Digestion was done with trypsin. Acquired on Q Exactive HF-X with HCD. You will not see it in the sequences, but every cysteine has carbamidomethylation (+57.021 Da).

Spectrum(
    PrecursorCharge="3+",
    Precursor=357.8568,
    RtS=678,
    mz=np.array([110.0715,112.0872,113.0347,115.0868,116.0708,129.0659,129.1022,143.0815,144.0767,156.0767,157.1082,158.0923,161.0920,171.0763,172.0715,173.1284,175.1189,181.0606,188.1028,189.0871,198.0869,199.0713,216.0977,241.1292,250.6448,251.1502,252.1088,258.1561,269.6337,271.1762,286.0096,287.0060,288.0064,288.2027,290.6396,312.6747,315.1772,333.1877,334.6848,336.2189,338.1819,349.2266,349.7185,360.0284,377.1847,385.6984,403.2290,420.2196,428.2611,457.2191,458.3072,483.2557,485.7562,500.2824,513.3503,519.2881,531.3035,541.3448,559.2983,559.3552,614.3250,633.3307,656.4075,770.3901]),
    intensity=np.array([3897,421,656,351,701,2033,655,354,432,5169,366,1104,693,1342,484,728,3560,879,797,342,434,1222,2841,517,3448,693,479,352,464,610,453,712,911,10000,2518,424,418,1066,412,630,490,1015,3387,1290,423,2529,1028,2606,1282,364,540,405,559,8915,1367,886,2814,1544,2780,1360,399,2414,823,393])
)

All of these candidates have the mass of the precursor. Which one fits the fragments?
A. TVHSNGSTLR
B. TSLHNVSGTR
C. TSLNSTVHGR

Candidate B, TSLHNVSGTR. b and y ions matched to peaks: 4 for A, 9 for B and 5 for C.

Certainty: secure
Explained peaks: y1 = 175.12; y3 = 333.19; y4 = 420.22; y5 = 519.29; y6 = 633.33; y7 = 770.39; y7(2+) = 385.70; y9(2+) = 485.76; b2 = 189.09; y1-H2O = 157.11; y1-NH3 = 158.09; y2-H2O = 258.16; y3-H2O = 315.18; y7-NH3(2+) = 377.18; b2-H2O = 171.08; a2 = 161.09; SLH internal = 338.18; H immonium = 110.07; R-NH3 immonium = 112.09